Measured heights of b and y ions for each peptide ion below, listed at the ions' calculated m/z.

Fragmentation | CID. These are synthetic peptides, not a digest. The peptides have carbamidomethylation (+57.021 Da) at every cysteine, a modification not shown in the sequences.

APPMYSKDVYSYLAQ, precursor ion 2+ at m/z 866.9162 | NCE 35
(266.150 1) <b3>
(331.198 8) <y3>
(388.194 1) <b7(2+)>
(397.190 5) <b4>
(445.707 2) <b8(2+)>
(494.261 7) <y4>
(495.242 3) <b9(2+)>
(543.777 1) <y9(2+)>
(560.254 15) <b5>
(576.773 1) <b10(2+)>
(581.293 13) <y5>
(587.293 5) <y10(2+)>
(620.289 2) <b11(2+)>
(647.286 11) <b6>
(668.825 3) <y11(2+)>
(701.821 100) <b12(2+)>
(734.345 1) <y12(2+)>
(744.356 52) <y6>
(758.363 54) <b13(2+)>
(775.381 15) <b7>
(782.871 13) <y13(2+)>
(793.882 84) <b14(2+)>
(831.398 21) <y14(2+)>
(843.425 17) <y7>
(890.408 7) <b8>
(958.452 2) <y8>
(989.476 40) <b9>
(1086.547 19) <y9>
(1152.539 52) <b10>
(1173.579 12) <y10>
(1239.571 19) <b11>
(1336.642 5) <y11>
(1402.635 29) <b12>
(1467.682 2) <y12>
(1515.719 37) <b13>
(1564.735 17) <y13>
(1586.756 27) <b14>
(1661.788 1) <y14>

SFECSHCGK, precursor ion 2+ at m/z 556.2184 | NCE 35
(204.134 12) <y2>
(235.108 29) <b2>
(251.116 13) <y4(2+)>
(364.150 48) <b3>
(364.165 48) <y3>
(439.168 45) <y7(2+)>
(454.655 9) <b7(2+)>
(483.166 16) <b8(2+)>
(501.224 52) <y4>
(512.702 55) <y8(2+)>
(524.181 89) <b4>
(588.256 40) <y5>
(611.213 14) <b5>
(748.272 100) <b6>
(748.286 100) <y6>
(877.329 83) <y7>
(908.303 20) <b7>
(965.324 22) <b8>
(1024.397 1) <y8>

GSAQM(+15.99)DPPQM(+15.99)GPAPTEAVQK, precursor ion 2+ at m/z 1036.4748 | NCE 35
(344.156 1) <b4>
(374.240 3) <y3>
(445.277 5) <y4>
(491.192 3) <b5>
(499.269 1) <y10(2+)>
(574.320 3) <y5>
(606.219 35) <b6>
(675.367 1) <y6>
(685.343 2) <y13(2+)>
(703.272 4) <b7>
(733.869 89) <y14(2+)>
(772.420 24) <y7>
(791.383 2) <y15(2+)>
(800.324 2) <b8>
(843.457 2) <y8>
(864.900 6) <y16(2+)>
(928.383 11) <b9>
(940.510 8) <y9>
(964.448 6) <y18(2+)>
(997.531 32) <y10>
(1075.418 14) <b10>
(1132.440 11) <b11>
(1144.567 10) <y11>
(1229.493 1) <b12>
(1272.625 2) <y12>
(1300.530 13) <b13>
(1369.678 7) <y13>
(1397.582 1) <b14>
(1466.731 100) <y14>
(1498.630 2) <b15>
(1581.758 6) <y15>
(1627.673 2) <b16>
(1698.710 2) <b17>
(1728.793 2) <y16>
(1797.778 6) <b18>
(1925.837 1) <b19>
(1927.889 1) <y18>

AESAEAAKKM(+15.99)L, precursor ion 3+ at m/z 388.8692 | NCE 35
(132.102 1) <y1>
(201.087 18) <b2>
(204.120 1) <y3(2+)>
(268.167 1) <y4(2+)>
(279.137 1) <y2>
(288.119 1) <b3>
(303.686 1) <y5(2+)>
(339.204 2) <y6(2+)>
(359.156 1) <b4>
(379.688 1) <b8(2+)>
(403.726 1) <y7(2+)>
(407.232 1) <y3>
(439.244 4) <y8(2+)>
(443.735 1) <b9(2+)>
(482.760 100) <y9(2+)>
(488.199 1) <b5>
(517.253 1) <b10(2+)>
(535.327 1) <y4>
(547.282 7) <y10(2+)>
(559.236 1) <b6>
(606.364 1) <y5>
(630.273 1) <b7>
(677.401 1) <y6>
(806.444 1) <y7>

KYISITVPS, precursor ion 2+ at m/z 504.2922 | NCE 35
(203.103 52) <y2>
(292.166 1) <b2>
(302.171 2) <y3>
(303.186 1) <b5(2+)>
(353.710 1) <b6(2+)>
(403.219 4) <y4>
(403.245 4) <b7(2+)>
(405.250 3) <b3>
(451.771 7) <b8(2+)>
(492.282 2) <b4>
(516.303 1) <y5>
(603.335 3) <y6>
(605.366 10) <b5>
(706.413 4) <b6>
(716.419 1) <y7>
(805.482 100) <b7>
(879.482 1) <y8>
(902.535 1) <b8>

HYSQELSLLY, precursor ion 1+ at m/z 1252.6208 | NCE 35
(388.162 1) <b3>
(408.249 1) <y3>
(495.281 1) <y4>
(516.220 1) <b4>
(608.365 1) <y5>
(645.263 5) <b5>
(737.408 1) <y6>
(758.347 14) <b6>
(845.379 10) <b7>
(865.467 1) <y7>
(952.499 1) <y8>
(958.463 42) <b8>
(1071.547 100) <b9>
(1115.562 1) <y9>

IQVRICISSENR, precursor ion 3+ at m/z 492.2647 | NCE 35
(145.085 1) <y2(2+)>
(175.119 1) <y1>
(242.150 14) <b2>
(249.163 2) <b4(2+)>
(253.122 2) <y4(2+)>
(289.162 4) <y2>
(296.638 3) <y5(2+)>
(341.218 3) <b3>
(353.180 1) <y6(2+)>
(385.721 12) <b6(2+)>
(418.204 5) <y3>
(433.195 3) <y7(2+)>
(442.263 13) <b7(2+)>
(485.779 12) <b8(2+)>
(497.319 1) <b4>
(505.237 11) <y4>
(529.295 2) <b9(2+)>
(567.788 11) <y9(2+)>
(592.269 28) <y5>
(610.404 2) <b5>
(617.322 100) <y10(2+)>
(650.838 2) <b11(2+)>
(681.351 27) <y11(2+)>
(705.353 7) <y6>
(770.434 7) <b6>
(865.383 1) <y7>
(883.518 3) <b7>
(970.550 1) <b8>
(978.467 1) <y8>
(1057.582 1) <b9>

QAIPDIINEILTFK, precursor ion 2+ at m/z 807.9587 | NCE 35
(294.181 1) <y2>
(313.187 21) <b3>
(395.229 4) <y3>
(410.240 1) <b4>
(432.745 1) <y7(2+)>
(489.287 1) <y8(2+)>
(508.313 7) <y4>
(525.267 2) <b5>
(603.342 1) <y10(2+)>
(621.397 8) <y5>
(638.351 3) <b6>
(651.869 57) <y11(2+)>
(708.411 13) <y12(2+)>
(750.440 3) <y6>
(751.435 5) <b7>
(864.483 10) <y7>
(865.478 3) <b8>
(977.567 18) <y8>
(994.520 1) <b9>
(1090.651 8) <y9>
(1107.604 1) <b10>
(1205.678 2) <y10>
(1220.688 2) <b11>
(1302.730 100) <y11>
(1415.814 3) <y12>
(1468.805 1) <b13>
(1486.852 1) <y13>